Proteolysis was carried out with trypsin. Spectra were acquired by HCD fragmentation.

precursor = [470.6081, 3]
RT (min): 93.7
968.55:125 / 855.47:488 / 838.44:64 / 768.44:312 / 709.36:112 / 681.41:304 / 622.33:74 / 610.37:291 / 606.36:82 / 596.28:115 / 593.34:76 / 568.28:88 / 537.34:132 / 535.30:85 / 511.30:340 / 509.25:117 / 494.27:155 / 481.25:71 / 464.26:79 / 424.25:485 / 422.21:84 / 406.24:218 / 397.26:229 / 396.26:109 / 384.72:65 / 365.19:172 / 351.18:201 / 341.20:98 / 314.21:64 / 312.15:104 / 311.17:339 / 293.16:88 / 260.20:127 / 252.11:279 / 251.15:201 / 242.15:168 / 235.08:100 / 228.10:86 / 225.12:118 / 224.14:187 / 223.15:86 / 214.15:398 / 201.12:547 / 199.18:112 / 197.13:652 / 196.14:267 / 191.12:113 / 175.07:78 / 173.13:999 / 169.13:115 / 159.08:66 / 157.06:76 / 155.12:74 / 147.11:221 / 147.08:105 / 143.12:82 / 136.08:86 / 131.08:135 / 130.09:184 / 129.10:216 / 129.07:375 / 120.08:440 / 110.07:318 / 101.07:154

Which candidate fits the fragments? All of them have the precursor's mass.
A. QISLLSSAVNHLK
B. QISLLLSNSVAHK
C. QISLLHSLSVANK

A, which is QISLLSSAVNHLK.

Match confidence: very high, 99%
Labelled peaks:
- a1, 101.07
- H immonium, 110.07
- y1-H2O, 129.10
- y1-NH3, 130.09
- internal SA-CO, 131.08
- internal SS-CO, 147.08
- y1, 147.11
- internal SS-H2O, 157.06
- internal SA, 159.08
- internal IS-CO, 173.13
- internal SS, 175.07
- internal IS, 201.12
- a2, 214.15
- internal HL-CO, 223.15
- b2-H2O, 224.14
- b2-NH3, 225.12
- b2, 242.15
- internal HL, 251.15
- internal NH, 252.11
- y2, 260.20
- b3-H2O, 311.17
- b3-NH3, 312.15
- internal ISL, 314.21
- y6++, 341.20
- internal VNH, 351.18
- internal NHL, 365.19
- y7++, 384.72
- y3, 397.26
- internal AVNH, 422.21
- b4-H2O, 424.25
- internal VNHL, 464.26
- y4-NH3, 494.27
- y4, 511.30
- b5-H2O, 537.34
- y5-NH3, 593.34
- y5, 610.37
- y6, 681.41
- y7, 768.44
- y8-NH3, 838.44
- y8, 855.47
- y9, 968.55